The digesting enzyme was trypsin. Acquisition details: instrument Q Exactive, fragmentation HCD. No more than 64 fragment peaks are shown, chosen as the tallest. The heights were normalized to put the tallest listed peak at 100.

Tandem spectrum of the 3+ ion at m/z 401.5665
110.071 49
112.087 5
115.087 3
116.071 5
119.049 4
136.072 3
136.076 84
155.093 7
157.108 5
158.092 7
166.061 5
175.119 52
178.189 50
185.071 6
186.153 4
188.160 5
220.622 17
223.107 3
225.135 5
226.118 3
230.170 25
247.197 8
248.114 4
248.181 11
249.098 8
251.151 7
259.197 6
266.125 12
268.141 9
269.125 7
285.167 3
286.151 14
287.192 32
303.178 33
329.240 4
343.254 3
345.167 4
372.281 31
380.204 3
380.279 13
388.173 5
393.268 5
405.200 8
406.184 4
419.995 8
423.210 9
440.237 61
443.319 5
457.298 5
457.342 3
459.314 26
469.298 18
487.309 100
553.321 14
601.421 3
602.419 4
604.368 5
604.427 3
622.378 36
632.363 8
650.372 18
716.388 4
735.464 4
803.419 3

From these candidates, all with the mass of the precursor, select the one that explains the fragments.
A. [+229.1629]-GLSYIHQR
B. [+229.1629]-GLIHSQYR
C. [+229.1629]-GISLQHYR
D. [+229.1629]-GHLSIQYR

A: [+229.1629]-GLSYIHQR. The number of matched b and y ions is 10 for A, 3 for B, 5 for C and 2 for D.

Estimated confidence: high, 99%
Annotated peaks: 175.119 y1 | 303.178 y2 | 440.237 y3 | 220.622 y3^2+ | 553.321 y4 | 716.388 y5 | 803.419 y6 | 287.192 b1 | 487.309 b3 | 650.372 b4 | 157.108 y1-H2O | 158.092 y1-NH3 | 285.167 y2-H2O | 286.151 y2-NH3 | 423.210 y3-NH3 | 469.298 b3-H2O | 632.363 b4-H2O | 259.197 a1 | 372.281 a2 | 459.314 a3 | 622.378 a4 | 251.151 internal IH | 266.125 internal HQ | 110.071 immonium H | 112.087 immonium R-NH3 | 136.076 immonium Y | 230.170 whole tag